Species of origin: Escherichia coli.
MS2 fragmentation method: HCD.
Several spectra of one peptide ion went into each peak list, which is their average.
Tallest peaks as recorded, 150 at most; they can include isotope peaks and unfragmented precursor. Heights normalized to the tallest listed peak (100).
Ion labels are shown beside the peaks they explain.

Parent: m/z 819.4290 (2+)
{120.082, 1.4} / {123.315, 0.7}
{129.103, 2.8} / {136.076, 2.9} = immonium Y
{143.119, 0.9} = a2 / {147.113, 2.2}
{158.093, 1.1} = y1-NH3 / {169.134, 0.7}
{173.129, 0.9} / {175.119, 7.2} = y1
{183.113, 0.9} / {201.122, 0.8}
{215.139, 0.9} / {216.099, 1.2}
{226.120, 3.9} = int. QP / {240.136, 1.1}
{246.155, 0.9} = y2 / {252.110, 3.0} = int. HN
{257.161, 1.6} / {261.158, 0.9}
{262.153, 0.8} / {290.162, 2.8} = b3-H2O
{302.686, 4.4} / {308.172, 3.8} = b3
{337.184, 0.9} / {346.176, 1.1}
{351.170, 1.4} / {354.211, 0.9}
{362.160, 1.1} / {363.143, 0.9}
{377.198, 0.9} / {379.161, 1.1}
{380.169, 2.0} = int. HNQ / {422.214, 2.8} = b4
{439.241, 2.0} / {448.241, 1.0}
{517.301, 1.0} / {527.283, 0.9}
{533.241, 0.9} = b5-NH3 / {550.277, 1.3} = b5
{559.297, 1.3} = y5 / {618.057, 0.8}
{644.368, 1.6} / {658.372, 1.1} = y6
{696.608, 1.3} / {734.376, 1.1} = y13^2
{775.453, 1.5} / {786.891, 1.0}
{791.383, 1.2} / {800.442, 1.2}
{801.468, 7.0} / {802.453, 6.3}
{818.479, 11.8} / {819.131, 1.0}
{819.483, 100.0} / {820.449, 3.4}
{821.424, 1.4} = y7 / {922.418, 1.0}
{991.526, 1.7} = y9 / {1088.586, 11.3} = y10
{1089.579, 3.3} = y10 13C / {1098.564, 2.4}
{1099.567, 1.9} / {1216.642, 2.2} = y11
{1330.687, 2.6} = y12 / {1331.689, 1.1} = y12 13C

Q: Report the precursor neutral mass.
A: That works out to 1636.843 Da: (m/z − 1.00728) × 2.

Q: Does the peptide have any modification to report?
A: No, nothing to report.

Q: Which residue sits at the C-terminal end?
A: R (arginine).

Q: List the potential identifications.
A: AVHNQPGLYVGQQAR
Match probability: 0.99